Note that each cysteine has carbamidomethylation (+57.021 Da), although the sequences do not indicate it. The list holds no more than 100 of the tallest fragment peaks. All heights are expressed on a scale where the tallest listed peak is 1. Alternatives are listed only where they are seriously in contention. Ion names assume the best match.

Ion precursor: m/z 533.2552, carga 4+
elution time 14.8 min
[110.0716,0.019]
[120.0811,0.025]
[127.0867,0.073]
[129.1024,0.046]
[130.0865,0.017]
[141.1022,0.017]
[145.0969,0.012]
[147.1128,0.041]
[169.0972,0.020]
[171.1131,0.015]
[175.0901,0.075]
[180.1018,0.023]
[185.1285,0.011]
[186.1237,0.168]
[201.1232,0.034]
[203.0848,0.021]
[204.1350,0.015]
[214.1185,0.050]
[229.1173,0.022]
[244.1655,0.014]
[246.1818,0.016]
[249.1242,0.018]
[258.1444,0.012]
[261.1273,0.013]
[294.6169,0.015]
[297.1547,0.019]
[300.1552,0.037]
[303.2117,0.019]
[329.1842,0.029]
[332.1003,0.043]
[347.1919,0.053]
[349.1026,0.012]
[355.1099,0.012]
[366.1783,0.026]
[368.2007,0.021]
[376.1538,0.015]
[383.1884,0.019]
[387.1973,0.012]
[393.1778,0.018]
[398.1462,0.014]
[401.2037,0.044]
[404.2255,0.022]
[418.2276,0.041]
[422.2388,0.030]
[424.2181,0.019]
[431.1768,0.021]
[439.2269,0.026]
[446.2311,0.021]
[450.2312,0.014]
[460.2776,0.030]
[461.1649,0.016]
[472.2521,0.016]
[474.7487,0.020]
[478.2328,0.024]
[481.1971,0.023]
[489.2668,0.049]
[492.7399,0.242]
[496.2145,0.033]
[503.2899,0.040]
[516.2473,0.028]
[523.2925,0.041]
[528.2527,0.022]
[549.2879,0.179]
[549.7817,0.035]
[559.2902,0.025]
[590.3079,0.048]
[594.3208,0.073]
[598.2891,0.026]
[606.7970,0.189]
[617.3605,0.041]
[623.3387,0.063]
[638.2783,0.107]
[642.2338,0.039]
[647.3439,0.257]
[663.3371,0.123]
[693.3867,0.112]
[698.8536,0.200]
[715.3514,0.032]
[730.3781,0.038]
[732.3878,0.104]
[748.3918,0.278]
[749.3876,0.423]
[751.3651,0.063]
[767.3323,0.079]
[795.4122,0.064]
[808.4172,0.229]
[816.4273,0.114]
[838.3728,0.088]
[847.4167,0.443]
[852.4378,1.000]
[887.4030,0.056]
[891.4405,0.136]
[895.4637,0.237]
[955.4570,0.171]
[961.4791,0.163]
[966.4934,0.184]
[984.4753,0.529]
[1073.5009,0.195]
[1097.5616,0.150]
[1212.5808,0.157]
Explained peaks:
110.0716 → immonium H
129.1024 → y1-H2O
130.0865 → y1-NH3
147.1128 → y1
175.0901 → a2
185.1285 → int(AI)
186.1237 → int(NV-CO)
201.1232 → y2-NH3
203.0848 → b2
214.1185 → int(NV)
229.1173 → int(ID)
300.1552 → int(AID)
329.1842 → y3-H2O
332.1003 → int(GCN)
347.1919 → y3
349.1026 → int(MGC)
366.1783 → int(DIH)
401.2037 → y4-NH3
418.2276 → y4
489.2668 → y5
492.7399 → y9++
496.2145 → int(HDDK)
549.2879 → y10++
598.2891 → y11-NH3++
606.7970 → y11++
617.3605 → y6
663.3371 → y12++
698.8536 → y13++
732.3878 → y7
749.3876 → y14++
847.4167 → y8
955.4570 → y18-H2O++
984.4753 → y9
1097.5616 → y10
1212.5808 → y11
Peptide: AMGCNVTAIDIHDDKAAEAK
Conf.: 99%
PTMs: only the fixed ones | Precursor mass error: +1.7 ppm | From protein: Alcohol dehydrogenase-like C-terminal domain-containing protein (PPAR00522_LOCUS15429, A0A7S0V6N0) | Residues: 9-28

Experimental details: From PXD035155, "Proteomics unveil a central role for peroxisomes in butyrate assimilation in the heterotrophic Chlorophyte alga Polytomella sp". Sample source (organism): Polytomella sp. SAG 198.80. Conditions of this sample: strain: SAG 198.80; material: cells; medium: HBP medium with butyrate (1 gC/L); time: exponential growth phase. The protease used was trypsin. Acquisition instrument: Q Exactive HF.